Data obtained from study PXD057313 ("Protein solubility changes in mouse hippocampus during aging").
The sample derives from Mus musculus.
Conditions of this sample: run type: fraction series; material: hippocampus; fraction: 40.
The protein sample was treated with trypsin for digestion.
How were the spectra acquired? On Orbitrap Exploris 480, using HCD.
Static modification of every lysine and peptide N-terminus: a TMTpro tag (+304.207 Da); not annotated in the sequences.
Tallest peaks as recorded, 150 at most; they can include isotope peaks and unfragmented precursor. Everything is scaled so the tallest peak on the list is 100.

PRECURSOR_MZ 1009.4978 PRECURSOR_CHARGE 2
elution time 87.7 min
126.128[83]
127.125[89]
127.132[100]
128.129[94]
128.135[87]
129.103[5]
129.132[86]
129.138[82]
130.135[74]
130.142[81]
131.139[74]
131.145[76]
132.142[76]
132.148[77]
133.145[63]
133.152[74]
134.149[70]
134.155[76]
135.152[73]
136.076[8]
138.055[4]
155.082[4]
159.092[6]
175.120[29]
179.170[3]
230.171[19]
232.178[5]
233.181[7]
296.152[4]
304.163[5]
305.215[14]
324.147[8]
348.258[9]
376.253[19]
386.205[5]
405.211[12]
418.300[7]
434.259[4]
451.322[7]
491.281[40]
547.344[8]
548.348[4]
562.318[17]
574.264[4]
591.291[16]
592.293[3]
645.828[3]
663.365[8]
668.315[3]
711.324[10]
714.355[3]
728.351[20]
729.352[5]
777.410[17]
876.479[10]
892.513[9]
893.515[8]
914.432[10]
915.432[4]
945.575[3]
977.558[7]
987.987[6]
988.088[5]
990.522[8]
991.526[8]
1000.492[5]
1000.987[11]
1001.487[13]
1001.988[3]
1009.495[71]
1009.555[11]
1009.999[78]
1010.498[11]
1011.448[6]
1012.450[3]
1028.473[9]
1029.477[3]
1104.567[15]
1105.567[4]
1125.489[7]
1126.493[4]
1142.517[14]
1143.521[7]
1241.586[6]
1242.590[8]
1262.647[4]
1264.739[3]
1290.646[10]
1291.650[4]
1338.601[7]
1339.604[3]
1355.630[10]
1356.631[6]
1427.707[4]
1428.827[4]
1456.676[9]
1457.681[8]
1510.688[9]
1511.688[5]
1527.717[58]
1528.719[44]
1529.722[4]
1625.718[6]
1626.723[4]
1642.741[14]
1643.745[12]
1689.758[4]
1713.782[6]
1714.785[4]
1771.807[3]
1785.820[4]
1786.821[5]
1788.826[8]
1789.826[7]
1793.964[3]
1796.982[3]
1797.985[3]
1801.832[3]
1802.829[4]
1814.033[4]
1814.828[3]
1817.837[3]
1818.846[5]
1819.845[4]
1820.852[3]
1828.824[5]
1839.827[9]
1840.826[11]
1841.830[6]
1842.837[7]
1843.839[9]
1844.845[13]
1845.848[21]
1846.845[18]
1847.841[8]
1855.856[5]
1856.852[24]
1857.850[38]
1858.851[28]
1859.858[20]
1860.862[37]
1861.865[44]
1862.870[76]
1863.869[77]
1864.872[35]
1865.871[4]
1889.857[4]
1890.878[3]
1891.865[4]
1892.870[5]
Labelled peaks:
175.120 y1
304.163 y2
405.211 y3
591.291 y4
728.351 y5
914.432 y6
1028.473 y7
1142.517 y8
1241.586 y9
1355.630 y10
1456.676 y11
1527.717 y12
1642.741 y13
376.253 b1
491.281 b2
562.318 b3
663.365 b4
777.410 b5
876.479 b6
990.522 b7
1104.567 b8
1290.646 b9
1427.707 b10
714.355 b10 2+
574.264 y4-NH3
711.324 y5-NH3
1011.448 y7-NH3
1125.489 y8-NH3
1338.601 y10-NH3
1510.688 y12-NH3
1625.718 y13-NH3
348.258 a1
1262.647 a9
1000.492 p-H2O 2+
1000.987 p-NH3 2+
1009.495 p 2+
296.152 int. WH-CO
324.147 int. WH
386.205 int. ATNV
159.092 immonium W
305.215 intact tag
126.128 reporter
127.125 reporter
127.132 reporter
128.129 reporter
128.135 reporter
129.132 reporter
129.138 reporter
130.135 reporter
130.142 reporter
131.139 reporter
131.145 reporter
132.142 reporter
132.148 reporter
133.145 reporter
133.152 reporter
134.149 reporter
134.155 reporter
135.152 reporter
592.293 y4 iso1
729.352 y5 iso1
915.432 y6 iso1
991.526 b7 iso1
1001.487 p-NH3 2+ iso1
1001.988 p-NH3 2+ iso2
1009.999 p 2+ iso1
1010.498 p 2+ iso2
1012.450 y7-NH3 iso1
1029.477 y7 iso1
1105.567 b8 iso1
1126.493 y8-NH3 iso1
1143.521 y8 iso1
1242.590 y9 iso1
1291.650 b9 iso1
1339.604 y10-NH3 iso1
1356.631 y10 iso1
1457.681 y11 iso1
1511.688 y12-NH3 iso1
1528.719 y12 iso1
1529.722 y12 iso2
1626.723 y13-NH3 iso1
1643.745 y13 iso1
Potential peptides: {"ADATNVNNWHWTER": 0.99}
Formula: C82[13C]7H129N25[15N]2O27
Precursor mass error: +4.1 ppm
Bonds covered: 13 of 13
Residues whose order the peaks leave open: none